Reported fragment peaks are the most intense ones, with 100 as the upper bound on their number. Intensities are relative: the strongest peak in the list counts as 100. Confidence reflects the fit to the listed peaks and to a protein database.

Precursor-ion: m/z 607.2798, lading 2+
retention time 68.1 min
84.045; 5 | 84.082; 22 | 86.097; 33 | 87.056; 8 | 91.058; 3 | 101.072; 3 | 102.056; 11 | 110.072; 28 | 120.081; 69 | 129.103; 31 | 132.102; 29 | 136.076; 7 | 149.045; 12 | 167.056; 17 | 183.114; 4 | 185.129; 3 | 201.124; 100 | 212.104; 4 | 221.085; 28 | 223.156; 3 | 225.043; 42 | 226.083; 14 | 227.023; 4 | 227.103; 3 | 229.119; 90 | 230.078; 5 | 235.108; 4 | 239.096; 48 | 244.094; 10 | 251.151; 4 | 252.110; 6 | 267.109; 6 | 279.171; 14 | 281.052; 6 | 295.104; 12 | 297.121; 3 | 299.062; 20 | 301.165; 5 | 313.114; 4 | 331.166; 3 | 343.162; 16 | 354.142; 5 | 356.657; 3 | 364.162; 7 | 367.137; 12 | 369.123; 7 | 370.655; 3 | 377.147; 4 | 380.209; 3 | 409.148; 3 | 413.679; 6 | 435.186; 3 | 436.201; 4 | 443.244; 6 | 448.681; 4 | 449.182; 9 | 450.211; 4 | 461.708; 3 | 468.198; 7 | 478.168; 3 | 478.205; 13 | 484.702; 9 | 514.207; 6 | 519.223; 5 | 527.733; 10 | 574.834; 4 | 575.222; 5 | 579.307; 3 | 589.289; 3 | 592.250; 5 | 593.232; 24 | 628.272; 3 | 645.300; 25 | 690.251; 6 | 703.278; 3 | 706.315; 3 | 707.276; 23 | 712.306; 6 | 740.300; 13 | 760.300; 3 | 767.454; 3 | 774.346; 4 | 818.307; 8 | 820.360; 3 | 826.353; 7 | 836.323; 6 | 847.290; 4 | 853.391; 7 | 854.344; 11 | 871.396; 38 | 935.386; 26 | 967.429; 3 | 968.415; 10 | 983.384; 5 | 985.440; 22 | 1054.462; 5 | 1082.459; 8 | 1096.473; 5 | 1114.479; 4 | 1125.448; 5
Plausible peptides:
- VENPEHNDFL (0.99)
Calculated mass: 1212.5411 Da
Error: +3.2 ppm
Organism: Homo sapiens
Neutral mass: 1212.545 Da
Marked peaks:
y1+ 132.102
y2+ 279.171
y5+ 645.300
y6+ 774.346
y7+ 871.396
y7++ 436.201
y8+ 985.440
y9+ 1114.479
b2+ 229.119
b3+ 343.162
b6+ 706.315
b7+ 820.360
b8+ 935.386
b8++ 468.198
b9+ 1082.459
y5-NH3+ 628.272
y7-H2O+ 853.391
y8-H2O+ 967.429
y8-NH3+ 968.415
y9-H2O+ 1096.473
a2+ 201.124
a9+ 1054.462
int. NP 212.104
int. EN-H2O 226.083
int. PE 227.103
int. ND 230.078
int. EN 244.094
int. HN 252.110
int. EH 267.109
int. PEH 364.162
int. HND 367.137
int. NDF 377.147
int. NPEH 478.205
int. HNDF 514.207
int. PEHND 593.232
int. PEHNDF 740.300
imm E-H2O 84.045
imm L/I 86.097
imm N 87.056
imm E 102.056
imm H 110.072
imm F 120.081

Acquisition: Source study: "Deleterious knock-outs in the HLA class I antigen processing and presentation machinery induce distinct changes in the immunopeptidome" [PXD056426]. In terms of species, the sample is from Homo sapiens. Sample conditions: strain: HAP1; material: cultured cells; extract: HLA class I immunopeptides (W6/32 immunoprecipitation). Protease treatment was omitted before the peptides were measured. The fragmentation method was HCD, and the measurements were made on Q Exactive HF.